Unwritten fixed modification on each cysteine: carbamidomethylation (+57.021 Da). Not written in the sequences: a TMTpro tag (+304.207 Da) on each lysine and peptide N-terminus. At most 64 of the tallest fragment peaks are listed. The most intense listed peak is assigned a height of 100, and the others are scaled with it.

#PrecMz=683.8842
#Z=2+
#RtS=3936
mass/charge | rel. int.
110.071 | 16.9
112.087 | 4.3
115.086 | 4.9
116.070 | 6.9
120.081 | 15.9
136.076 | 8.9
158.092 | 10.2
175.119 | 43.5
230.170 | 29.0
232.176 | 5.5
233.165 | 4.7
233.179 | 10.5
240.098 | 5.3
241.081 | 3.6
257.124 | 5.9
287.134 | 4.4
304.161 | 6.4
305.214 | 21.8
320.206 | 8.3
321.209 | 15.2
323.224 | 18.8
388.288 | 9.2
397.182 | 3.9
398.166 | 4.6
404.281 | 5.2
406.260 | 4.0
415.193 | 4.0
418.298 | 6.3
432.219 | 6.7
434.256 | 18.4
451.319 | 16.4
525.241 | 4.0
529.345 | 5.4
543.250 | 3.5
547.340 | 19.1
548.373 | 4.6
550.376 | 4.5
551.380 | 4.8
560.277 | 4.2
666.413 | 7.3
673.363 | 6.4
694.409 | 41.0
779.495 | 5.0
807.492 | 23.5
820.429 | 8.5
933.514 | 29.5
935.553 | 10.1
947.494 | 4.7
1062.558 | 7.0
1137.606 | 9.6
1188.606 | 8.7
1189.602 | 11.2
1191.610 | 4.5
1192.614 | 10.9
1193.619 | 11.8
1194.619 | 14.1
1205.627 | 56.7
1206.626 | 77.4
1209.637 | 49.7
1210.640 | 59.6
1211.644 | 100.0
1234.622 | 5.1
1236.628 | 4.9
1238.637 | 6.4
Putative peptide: ELFIQQER
Reliability: 99%
Next best: none
PTMs: only the fixed ones
Calculated monoisotopic mass: 1365.7577 Da
Mass error: -2.8 ppm
Explained intensity: 31%
Bonds covered: 7 of 7
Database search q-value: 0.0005
Protein match: Leucyl-cystinyl aminopeptidase (LNPEP, Q9UIQ6)
Stretches of unproven order: none
Interpreted peaks:
y1 +R 175.119
y2 +E 304.161
y3 +Q 432.219
y4 +Q 560.277
y5 +I 673.363
y6 +F 820.429
y7 +L 933.514
b1 +E 434.256
b2 +L 547.340
b3 +F 694.409
b4 +I 807.492
b5 +Q 935.553
y1-17 158.092
y2-17 287.134
y3-17 415.193
y4-17 543.250
a1 406.260
a3 666.413
a4 779.495
immonium R-17 112.087
immonium F 120.081
tag ion 305.214

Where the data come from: Sample source (organism): Homo sapiens. The digesting enzyme was trypsin. Fragment spectra were generated by HCD and measured on Orbitrap Exploris 480.